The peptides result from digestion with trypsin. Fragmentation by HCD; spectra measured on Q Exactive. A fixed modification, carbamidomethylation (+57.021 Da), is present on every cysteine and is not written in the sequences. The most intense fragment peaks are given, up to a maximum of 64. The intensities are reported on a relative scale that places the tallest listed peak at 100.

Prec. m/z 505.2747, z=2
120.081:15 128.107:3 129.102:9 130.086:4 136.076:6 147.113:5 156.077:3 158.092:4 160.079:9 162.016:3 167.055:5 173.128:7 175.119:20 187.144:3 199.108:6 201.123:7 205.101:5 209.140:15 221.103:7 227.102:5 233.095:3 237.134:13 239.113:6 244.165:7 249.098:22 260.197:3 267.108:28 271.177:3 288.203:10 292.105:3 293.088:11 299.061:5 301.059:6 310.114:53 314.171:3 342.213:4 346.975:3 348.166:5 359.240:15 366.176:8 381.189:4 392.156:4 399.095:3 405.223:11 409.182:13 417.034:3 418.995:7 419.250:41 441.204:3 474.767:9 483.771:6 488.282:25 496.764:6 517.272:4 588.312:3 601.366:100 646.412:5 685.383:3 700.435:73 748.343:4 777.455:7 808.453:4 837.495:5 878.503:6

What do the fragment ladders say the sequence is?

Precursor record: m/z 505.2747 | charge 2+ | neutral mass 1008.535 Da.

y ladder, starting at 19.018 for water plus a proton, read from the C-terminus:
y1 175.119: +156.101 = R
y2 288.203: +113.084 = L/I
y3 359.240: +71.037 = A
y4 488.282: +129.042 = E
y5 601.366: +113.084 = L/I
y6 700.435: +99.069 = V
y7 837.495: +137.060 = H
What is left from the last y ion to MH+: 172.05 = a gap that could be D + G

Starting from a proton (1.007), the b series reads from the N-terminus:
b? 310.114: +309.107 = a gap of unknown composition
b? 409.182: +99.068 = V

Sequence with mass gaps: [172.05]HVLEALR. Mass does not tell L from I, so L stands for either.

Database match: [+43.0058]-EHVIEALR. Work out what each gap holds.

[+43.0058]-E accounts for the 172.05 gap (calc. 172.048).
Whole peptide: calculated 1008.535 Da, measured 1008.535.

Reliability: 0.90
Marked peaks:
601.37,y5
700.44,y6
310.11,b2
419.25,y7 2+
488.28,y4
175.12,y1
209.14,int HV-CO
359.24,y3
409.18,b3
237.13,int HV
288.20,y2
496.76,precursor-NH3 2+
837.50,y7
342.21,y3-NH3
158.09,y1-NH3
381.19,a3
271.18,y2-NH3
314.17,int IEA
292.11,b2-H2O